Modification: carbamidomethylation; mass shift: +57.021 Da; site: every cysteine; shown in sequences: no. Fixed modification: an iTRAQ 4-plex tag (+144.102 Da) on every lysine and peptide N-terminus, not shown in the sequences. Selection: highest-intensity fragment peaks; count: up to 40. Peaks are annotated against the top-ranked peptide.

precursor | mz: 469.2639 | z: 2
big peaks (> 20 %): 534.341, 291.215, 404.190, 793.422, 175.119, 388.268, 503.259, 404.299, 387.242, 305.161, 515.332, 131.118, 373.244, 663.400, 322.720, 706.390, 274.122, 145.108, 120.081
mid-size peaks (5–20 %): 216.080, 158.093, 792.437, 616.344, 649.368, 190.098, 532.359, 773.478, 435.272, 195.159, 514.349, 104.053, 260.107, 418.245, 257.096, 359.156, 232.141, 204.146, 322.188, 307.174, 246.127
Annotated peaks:
175.119,y1 +R
322.188,y2 +F
435.272,y3 +I
534.341,y4 +V
649.368,y5 +N[Deamidated]
706.390,y6 +G
232.141,b1 +S
404.190,b3 +GN[Deamidated]
503.259,b4 +V
616.344,b5 +I
158.093,y1-NH3
305.161,y2-NH3
418.245,y3-NH3
204.146,a1
120.081,imm. F
145.108,cleaved tag
Best match: SGN[Deamidated]VIFR
Match confidence: confident
Other contenders: nothing close
PTMs: deamidation on N3
Monoisotopic mass: 936.5151 Da
Precursor mass error: -1.9 ppm
Share of listed intensity explained: 44%
Cleavages seen: 6 of 6
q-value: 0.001
Measured neutral mass: 936.513 Da
Residues whose order the peaks leave open: none

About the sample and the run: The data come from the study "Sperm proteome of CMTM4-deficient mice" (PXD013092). Taxon: Mus musculus. Sample conditions: material: sperm; itraq mix: Cmtm4 knockout and wild type. Enzymatic digestion was performed using trypsin. Measurements were performed with Q Exactive as the instrument.